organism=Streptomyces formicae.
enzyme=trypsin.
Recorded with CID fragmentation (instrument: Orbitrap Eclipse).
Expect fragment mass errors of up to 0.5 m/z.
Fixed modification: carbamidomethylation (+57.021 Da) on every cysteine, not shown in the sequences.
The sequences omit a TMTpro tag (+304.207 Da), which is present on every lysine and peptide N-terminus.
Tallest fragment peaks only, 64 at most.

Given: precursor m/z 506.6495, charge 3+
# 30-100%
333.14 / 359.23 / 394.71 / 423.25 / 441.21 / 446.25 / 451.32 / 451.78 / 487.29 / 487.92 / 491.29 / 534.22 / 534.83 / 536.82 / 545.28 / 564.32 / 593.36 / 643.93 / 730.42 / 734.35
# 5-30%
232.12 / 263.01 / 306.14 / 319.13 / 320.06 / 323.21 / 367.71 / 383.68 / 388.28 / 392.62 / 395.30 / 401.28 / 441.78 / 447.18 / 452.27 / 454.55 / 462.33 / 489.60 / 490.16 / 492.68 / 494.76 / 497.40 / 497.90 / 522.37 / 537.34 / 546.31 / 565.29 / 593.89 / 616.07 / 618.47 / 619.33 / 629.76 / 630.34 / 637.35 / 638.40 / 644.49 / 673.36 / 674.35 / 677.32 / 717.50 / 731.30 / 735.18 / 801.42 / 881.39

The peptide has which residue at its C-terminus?
Arginine (R)

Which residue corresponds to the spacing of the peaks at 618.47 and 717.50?
Gap of 99.03 observed, consistent with residue mass 99.07 for valine (V).

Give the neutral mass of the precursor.
Computed: 1516.927 Da. Method: (m/z − 1.00728) × 3.

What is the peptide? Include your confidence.
LTVVAGGAVITGR [confident]

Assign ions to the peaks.
| m/z | ion |
|---|---|
| 232.12 | y(2) |
| 333.14 | y(3) |
| 401.28 | y(9)++ |
| 423.25 | b(6)++ |
| 446.25 | y(4) |
| 447.18 | y(4) 13C |
| 451.78 | b(7)++ |
| 487.29 | b(8)++ |
| 491.29 | a(2) |
| 536.82 | b(9)++ |
| 545.28 | y(5) |
| 546.31 | y(5) 13C |
| 593.36 | b(10)++ |
| 618.47 | b(3) |
| 643.93 | b(11)++ |
| 673.36 | y(7) |
| 674.35 | y(7) 13C |
| 717.50 | b(4) |
| 730.42 | y(8) |
| 731.30 | y(8) 13C |
| 801.42 | y(9) |

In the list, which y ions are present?
y2, y3, y4, y5, y7, y8 and y9.

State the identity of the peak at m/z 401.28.
Ion y(9)++ is the peak at m/z 401.28: the last 9 residues (AGGAVITGR), charge 2+.